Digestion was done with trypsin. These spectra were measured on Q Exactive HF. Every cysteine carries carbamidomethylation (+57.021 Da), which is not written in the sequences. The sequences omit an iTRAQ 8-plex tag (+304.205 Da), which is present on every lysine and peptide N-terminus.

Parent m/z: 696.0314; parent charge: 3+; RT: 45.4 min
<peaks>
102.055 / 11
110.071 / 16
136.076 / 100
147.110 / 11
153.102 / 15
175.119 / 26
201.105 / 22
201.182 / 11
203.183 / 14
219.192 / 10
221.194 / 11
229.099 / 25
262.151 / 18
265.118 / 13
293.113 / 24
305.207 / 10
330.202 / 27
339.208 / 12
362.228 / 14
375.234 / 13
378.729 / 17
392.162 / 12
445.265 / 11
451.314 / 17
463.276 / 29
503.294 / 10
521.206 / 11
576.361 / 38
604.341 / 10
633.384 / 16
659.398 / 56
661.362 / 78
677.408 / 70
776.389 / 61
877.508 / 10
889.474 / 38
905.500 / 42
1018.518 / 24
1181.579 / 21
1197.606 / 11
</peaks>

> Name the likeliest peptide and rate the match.
GTLTPMYELDGTQLSR, near certain, 99%

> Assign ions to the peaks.
136.076: imm Y
661.362: y(6)+
677.408: b(4)+
776.389: y(7)+
659.398: b(4)-H2O+
905.500: b(6)+
576.361: b(3)+
889.474: y(8)+
175.119: y(1)+
229.099: PM internal
293.113: YE internal
1018.518: y(9)+
201.105: PM-CO internal
1181.579: y(10)+
262.151: y(2)+
375.234: y(3)+
265.118: YE-CO internal
392.162: PMY internal
102.055: imm E
521.206: PMYE internal
1197.606: b(8)+
503.294: y(4)+
604.341: y(5)+
877.508: a(6)+

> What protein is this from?
Adenosine deaminase (C7M84_016424, A0A3R7LX68), residues 59 to 74.

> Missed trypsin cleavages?
There are none.

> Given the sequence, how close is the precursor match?
m/z (calc) = 696.0312; error = +0.2 ppm.